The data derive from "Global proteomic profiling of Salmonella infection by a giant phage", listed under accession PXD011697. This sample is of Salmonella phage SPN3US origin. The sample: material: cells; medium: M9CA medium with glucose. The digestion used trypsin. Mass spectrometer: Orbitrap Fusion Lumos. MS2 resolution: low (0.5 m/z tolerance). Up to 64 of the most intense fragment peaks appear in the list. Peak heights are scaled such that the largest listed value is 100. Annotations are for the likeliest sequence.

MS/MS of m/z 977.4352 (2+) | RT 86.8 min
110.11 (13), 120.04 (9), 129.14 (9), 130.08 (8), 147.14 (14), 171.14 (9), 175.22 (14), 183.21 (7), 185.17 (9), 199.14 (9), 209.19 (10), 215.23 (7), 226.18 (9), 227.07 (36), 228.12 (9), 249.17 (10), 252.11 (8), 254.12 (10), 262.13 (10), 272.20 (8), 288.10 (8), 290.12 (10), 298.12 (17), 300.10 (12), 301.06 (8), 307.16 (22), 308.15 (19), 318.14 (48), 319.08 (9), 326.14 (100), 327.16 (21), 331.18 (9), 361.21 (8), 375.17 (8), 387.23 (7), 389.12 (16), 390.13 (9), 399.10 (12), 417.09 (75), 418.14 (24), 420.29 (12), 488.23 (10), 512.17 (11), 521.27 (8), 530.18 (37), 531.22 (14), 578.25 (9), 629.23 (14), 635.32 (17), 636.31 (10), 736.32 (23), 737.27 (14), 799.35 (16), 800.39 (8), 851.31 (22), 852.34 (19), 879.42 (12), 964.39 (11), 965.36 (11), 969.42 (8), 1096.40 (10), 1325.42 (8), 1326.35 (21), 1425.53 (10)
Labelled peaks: 129.14 y1-H2O | 147.14 y1 | 290.12 a2 or y2-NH3 | 300.10 b2-H2O | 307.16 y2 | 318.14 b2 | 389.12 a3 | 399.10 b3-H2O | 417.09 b3 | 418.14 b3 isotope | 420.29 y3 | 512.17 b4-H2O | 521.27 y4 | 530.18 b4 | 531.22 b4 isotope | 578.25 y5 | 629.23 b5 | 635.32 y6 | 736.32 y7 | 737.27 y7 isotope | 851.31 y8 | 964.39 y9 | 1325.42 y12
Rank 1: [Acetyl]-DC[Carbamidomethyl]VLVDDMIDTGGTLC[Carbamidomethyl]K, 0.85; something else, 0.15
Modifications: acetylation on the N-terminus, carbamidomethylation on C2 and carbamidomethylation on C16
Elemental formula: C79H132N20O31S3
Calculated mass: 1952.8530 Da
Precursor error: +1.5 ppm
Cleavages seen: 13 of 16
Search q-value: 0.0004
Observed mass: 1952.856 Da
Residues the ladder does not order: D1-C2, D6-M8